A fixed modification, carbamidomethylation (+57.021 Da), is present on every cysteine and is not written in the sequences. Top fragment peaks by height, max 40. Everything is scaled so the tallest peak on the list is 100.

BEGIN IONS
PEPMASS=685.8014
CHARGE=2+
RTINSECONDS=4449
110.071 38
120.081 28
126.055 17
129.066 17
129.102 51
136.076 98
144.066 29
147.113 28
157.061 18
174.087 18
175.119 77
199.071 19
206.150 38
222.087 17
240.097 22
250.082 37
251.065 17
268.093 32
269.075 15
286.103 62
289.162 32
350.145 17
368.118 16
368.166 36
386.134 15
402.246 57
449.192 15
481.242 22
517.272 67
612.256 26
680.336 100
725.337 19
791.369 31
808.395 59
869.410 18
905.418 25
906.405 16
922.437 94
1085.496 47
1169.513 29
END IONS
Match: (ac)-ENYNQYDLNR 99%
Elemental formula: C58H83N17O22
Theoretical neutral mass: 1369.5899 Da
Protein: Carboxypeptidase M (CPM, P14384)
Protein positions: 145-154
Species: Homo sapiens
Peaks accounted for: 175.119 (y1 +R), 289.162 (y2 +N), 402.246 (y3 +L), 517.272 (y4 +D), 680.336 (y5 +Y), 808.395 (y6 +Q), 922.437 (y7 +N), 1085.496 (y8 +Y), 286.103 (b2 +(ac)-EN), 791.369 (y6-NH3), 905.418 (y7-NH3), 268.093 (b2-H2O), 269.075 (b2-NH3), 144.066 (a1), 136.076 (immonium Y)

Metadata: Derived from Homo sapiens. Experimental condition: strain: OVISE; material: cultured cells; genotype: ARID1A mutant with tet-inducible wild-type ARID1A; treatment: vehicle (DMSO); time: 96 h; medium: RPMI 1640 with 10% fetal calf serum. Protein digestion was performed with trypsin. Precursors were fragmented using HCD.